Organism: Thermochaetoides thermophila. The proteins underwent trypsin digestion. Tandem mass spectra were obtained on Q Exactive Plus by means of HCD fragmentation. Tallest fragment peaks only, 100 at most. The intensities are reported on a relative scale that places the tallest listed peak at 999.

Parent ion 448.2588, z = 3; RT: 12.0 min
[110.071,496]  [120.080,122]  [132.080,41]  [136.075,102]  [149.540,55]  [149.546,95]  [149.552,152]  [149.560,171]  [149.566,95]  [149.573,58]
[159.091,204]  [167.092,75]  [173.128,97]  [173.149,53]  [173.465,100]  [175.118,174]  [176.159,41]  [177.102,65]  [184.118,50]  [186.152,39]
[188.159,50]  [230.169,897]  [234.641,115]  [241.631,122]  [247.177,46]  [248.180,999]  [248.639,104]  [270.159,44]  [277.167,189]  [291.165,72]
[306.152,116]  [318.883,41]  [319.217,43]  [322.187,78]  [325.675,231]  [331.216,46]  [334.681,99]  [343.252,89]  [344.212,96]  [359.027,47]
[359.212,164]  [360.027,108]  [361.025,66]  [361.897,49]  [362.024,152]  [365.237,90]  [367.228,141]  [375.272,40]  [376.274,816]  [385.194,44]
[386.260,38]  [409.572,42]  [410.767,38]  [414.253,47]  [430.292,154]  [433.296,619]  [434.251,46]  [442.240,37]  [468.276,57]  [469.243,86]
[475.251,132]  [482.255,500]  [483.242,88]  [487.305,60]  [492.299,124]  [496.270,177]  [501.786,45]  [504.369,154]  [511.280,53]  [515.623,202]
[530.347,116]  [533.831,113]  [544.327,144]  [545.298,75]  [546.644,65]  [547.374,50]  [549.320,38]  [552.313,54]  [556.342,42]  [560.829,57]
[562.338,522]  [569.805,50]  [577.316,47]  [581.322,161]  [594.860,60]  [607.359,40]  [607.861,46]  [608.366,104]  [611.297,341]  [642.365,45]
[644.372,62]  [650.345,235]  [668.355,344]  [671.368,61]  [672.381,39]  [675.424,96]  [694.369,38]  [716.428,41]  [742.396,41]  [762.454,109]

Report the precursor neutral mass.
1341.755 Da. Working: subtract the proton mass 1.00728 from the m/z, then multiply by 3.

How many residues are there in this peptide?
8 residues in total.

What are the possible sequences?
[+229.1629]-HDVSLEGK[+229.1629] (fairly confident, 90%)

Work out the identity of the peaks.
376.274 = y1 | 433.296 = y2 | 562.338 = y3 | 675.424 = y4 | 762.454 = y5 | 367.228 = b1 | 184.118 = b1 2+ | 482.255 = b2 | 241.631 = b2 2+ | 581.322 = b3 | 291.165 = b3 2+ | 668.355 = b4 | 334.681 = b4 2+ | 544.327 = y3-H2O | 650.345 = b4-H2O | 325.675 = b4-H2O 2+ | 475.251 = b7-H2O 2+ | 110.071 = imm H | 230.169 = cleaved tag

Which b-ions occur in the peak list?
b1, b2, b3 and b4.

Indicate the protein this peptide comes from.
Uncharacterized protein (CTHT_0018590, G0S2V2, Chaetomium thermophilum), residues 182 to 189.

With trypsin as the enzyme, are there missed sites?
No site was missed.